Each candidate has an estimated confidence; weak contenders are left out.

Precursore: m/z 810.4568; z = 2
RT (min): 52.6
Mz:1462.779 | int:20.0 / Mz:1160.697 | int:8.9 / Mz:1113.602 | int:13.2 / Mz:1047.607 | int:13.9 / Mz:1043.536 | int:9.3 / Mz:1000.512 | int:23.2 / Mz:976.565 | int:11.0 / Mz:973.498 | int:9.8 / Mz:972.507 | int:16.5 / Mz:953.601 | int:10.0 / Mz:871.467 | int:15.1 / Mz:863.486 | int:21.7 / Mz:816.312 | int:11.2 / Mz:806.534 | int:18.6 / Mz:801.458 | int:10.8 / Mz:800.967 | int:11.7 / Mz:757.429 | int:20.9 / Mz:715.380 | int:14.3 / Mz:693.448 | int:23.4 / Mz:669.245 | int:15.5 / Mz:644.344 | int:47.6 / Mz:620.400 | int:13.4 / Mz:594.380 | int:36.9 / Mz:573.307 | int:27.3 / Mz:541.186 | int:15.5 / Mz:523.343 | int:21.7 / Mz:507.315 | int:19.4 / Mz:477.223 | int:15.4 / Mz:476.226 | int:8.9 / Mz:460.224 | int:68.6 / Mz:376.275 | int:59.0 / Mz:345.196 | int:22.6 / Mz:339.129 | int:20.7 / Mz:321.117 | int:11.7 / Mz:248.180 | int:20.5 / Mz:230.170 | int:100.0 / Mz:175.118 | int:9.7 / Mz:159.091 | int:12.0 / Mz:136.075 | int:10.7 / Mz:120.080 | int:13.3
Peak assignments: 376.275 is y1 +K(tmt), 507.315 is y2 +M, 620.400 is y3 +L, 863.486 is y5 +NE, 976.565 is y6 +I, 1047.607 is y7 +A, 1160.697 is y8 +I, 345.196 is b1 +(tmt)-N(deam), 460.224 is b2 +D, 573.307 is b3 +I, 644.344 is b4 +A, 757.429 is b5 +I, 871.467 is b6 +N, 1000.512 is b7 +E, 1113.602 is b8 +L, 801.458 is precursor-H2O 2+, 230.170 is tag ion
Leading candidate: (tmt)-N(deam)DIAINELMK(tmt) - confident, 99%
PTMs: a TMT 6/10/11-plex tag on the N-terminus, deamidation on N1 and a TMT 6/10/11-plex tag on K10
Formula: C65[13C]8H124N14[15N]2O22S
Explained intensity: 58%
Bonds covered: 9 of 9
Taxon: Homo sapiens
Measured neutral mass: 1618.899 Da
Stretches of unproven order: none

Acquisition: The sample material stems from Homo sapiens. The sample: strain: SaOS-2; material: osteosarcoma cells; tmt mix: MST4 overexpression and empty vector control, three replicates each. Protease used: trypsin. Instrument and fragmentation method: Orbitrap Fusion, HCD.